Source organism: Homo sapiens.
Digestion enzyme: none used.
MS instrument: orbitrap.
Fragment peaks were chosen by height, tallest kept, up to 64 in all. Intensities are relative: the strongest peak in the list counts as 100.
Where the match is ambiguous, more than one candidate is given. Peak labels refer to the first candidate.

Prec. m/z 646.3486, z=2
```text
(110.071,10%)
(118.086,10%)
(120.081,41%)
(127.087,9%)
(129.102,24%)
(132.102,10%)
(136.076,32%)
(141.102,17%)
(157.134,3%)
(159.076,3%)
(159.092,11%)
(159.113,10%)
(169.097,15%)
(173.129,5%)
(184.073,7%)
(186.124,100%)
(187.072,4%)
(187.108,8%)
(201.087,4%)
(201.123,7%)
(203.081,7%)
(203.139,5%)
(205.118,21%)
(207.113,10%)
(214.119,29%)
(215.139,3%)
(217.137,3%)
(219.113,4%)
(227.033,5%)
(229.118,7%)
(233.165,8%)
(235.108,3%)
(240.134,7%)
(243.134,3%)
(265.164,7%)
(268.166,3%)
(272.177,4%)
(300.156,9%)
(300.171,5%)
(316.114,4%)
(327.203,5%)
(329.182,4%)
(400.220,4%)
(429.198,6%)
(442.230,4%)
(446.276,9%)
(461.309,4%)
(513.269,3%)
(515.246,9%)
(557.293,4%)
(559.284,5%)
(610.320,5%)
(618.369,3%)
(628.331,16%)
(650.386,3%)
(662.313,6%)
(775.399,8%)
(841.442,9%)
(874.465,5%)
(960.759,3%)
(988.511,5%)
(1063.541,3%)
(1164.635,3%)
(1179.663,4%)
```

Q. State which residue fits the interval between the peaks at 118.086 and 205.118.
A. The residue matching the gap of 87.032 is serine (S), residue mass 87.032.

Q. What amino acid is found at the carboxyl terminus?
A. Valine (V).

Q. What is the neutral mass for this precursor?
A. Using (m/z − 1.00728) × 2, the mass is 1290.683 Da.

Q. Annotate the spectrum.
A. [(118.086, "y1"), (120.081, "Imm-F"), (186.124, "a2"), (187.108, "y2-H2O"), (205.118, "y2"), (214.119, "b2"), (300.156, "int LDA"), (316.114, "int DAE"), (327.203, "b3"), (329.182, "int AEK"), (400.220, "int AEKA"), (429.198, "int LDAE"), (442.230, "b4"), (446.276, "int KAFV"), (513.269, "b5"), (650.386, "y6"), (841.442, "b8"), (988.511, "b9")]

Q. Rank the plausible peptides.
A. NVLDAEKAFVSV [almost certain, 99%]